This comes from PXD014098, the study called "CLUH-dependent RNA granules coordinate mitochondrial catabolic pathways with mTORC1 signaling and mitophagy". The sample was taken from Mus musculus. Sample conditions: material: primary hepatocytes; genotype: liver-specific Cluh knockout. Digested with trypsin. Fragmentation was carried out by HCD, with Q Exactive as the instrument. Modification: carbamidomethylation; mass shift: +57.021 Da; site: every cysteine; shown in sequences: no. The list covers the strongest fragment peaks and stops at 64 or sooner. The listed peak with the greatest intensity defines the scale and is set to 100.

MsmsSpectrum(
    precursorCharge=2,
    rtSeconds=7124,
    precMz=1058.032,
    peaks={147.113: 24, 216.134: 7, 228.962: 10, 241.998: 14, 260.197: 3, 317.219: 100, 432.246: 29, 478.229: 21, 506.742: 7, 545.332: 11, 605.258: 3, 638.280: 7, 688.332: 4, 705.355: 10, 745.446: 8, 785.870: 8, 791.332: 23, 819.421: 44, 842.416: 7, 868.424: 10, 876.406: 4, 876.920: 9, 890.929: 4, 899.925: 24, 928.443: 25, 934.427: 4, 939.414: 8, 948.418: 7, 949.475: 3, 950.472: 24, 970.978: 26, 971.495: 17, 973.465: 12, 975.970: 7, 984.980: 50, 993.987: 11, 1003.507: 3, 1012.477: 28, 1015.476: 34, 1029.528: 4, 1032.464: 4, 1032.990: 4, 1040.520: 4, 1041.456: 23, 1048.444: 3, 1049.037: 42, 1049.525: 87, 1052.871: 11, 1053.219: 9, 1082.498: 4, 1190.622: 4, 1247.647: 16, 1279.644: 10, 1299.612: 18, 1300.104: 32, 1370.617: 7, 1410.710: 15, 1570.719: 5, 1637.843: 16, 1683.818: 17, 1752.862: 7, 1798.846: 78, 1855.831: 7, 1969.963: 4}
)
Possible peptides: {"SKFDNLYGCRESLIDGIK": "secure, 98%"}
Modified residues: only the fixed ones; Chemical formula: C92H147N25O30S; Monoisotopic mass: 2114.0466 Da; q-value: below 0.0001; Measured neutral mass: 2114.049 Da; Stretches of unproven order: S1-K2, N5-L6, C9-E11, S12-L13
Peaks accounted for: y1 147.113 | b2 216.134 | y2 260.197 | y3 317.219 | y4 432.246 | b4 478.229 | y5 545.332 | b6-NH3 688.332 | b6 705.355 | y7 745.446 | b13 2+ 785.870 | y14 2+ 819.421 | b14 2+ 842.416 | b7 868.424 | b15-H2O 2+ 890.929 | b15 2+ 899.925 | b16 2+ 928.443 | y16 2+ 950.472 | b17-H2O 2+ 975.970 | b17 2+ 984.980 | p-H2O 2+ 1049.037 | p-NH3 2+ 1049.525 | y10 1190.622 | y11 1247.647 | b11 1370.617 | y12 1410.710 | b13 1570.719 | y14 1637.843 | b14 1683.818 | y15 1752.862 | b15 1798.846